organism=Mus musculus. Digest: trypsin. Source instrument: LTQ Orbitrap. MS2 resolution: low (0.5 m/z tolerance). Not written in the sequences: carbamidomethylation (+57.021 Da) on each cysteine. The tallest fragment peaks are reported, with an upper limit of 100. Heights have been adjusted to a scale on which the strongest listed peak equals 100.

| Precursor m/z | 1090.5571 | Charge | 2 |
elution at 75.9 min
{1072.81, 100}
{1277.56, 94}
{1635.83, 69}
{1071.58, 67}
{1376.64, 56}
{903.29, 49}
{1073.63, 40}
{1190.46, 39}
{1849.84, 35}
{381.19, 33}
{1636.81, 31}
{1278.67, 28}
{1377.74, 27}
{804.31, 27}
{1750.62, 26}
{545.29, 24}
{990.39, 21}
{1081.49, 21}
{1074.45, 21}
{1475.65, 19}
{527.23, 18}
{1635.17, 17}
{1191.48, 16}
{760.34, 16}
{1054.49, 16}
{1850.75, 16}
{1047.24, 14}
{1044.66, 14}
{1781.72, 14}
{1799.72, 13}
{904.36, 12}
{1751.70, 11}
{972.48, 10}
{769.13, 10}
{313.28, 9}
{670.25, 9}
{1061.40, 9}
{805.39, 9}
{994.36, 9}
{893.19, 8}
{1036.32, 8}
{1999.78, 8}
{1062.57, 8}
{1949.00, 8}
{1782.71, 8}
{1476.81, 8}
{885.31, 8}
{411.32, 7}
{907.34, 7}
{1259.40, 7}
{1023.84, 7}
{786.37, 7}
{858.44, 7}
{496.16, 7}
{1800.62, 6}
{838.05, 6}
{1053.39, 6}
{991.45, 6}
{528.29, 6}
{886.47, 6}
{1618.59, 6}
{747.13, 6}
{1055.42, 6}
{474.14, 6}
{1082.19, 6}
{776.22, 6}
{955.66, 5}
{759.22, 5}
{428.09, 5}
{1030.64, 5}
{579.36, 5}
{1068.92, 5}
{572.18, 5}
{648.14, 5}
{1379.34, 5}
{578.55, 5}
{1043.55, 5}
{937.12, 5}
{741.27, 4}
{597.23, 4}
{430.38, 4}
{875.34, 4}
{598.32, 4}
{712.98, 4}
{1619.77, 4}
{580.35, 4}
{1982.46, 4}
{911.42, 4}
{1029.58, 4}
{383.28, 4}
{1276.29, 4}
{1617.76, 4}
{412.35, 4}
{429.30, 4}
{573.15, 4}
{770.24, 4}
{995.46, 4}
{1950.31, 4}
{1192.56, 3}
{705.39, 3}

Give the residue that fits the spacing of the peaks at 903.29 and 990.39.
The interval measures 87.10 and matches serine (S), residue mass 87.03.

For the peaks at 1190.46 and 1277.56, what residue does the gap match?
Here the gap is 87.10, a match for serine (S) with its residue mass of 87.03.

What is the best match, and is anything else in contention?
  K[Label:13C(6)]PVVDCVVSVPSFYTDAER[Label:13C(6)] - 99%

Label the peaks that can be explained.
b3-H2O = 313.28 | y3 = 381.19 | b4 = 430.38 | y4 = 496.16 | b5-H2O = 527.23 | b5 = 545.29 | y5 = 597.23 | b6 = 705.39 | y6 = 760.34 | b7-H2O = 786.37 | b7 = 804.31 | b7 13C = 805.39 | b8 = 903.29 | b8 13C = 904.36 | y7 = 907.34 | b9-H2O = 972.48 | b9 = 990.39 | b9 13C = 991.45 | y8 = 994.36 | y8 13C = 995.46 | b10-H2O = 1071.58 | precursor-H2O++ = 1081.49 | y10 = 1190.46 | y10 13C = 1191.48 | y11 = 1277.56 | y11 13C = 1278.67 | y12 = 1376.64 | y12 13C = 1377.74 | y13 = 1475.65 | y13 13C = 1476.81 | y14-H2O = 1617.76 | y14 = 1635.83 | y14 13C = 1636.81 | y15 = 1750.62 | y15 13C = 1751.70 | b16 = 1799.72 | b16 13C = 1800.62 | y16 = 1849.84 | y16 13C = 1850.75 | y17 = 1949.00

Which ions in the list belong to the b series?
b4, b5, b6, b7, b8, b9 and b16.

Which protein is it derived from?
Heat shock 70 kDa protein 4 (Hspa4, Q61316), residues 135 to 153.

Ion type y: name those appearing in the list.
y3, y4, y5, y6, y7, y8, y10, y11, y12, y13, y14, y15, y16 and y17.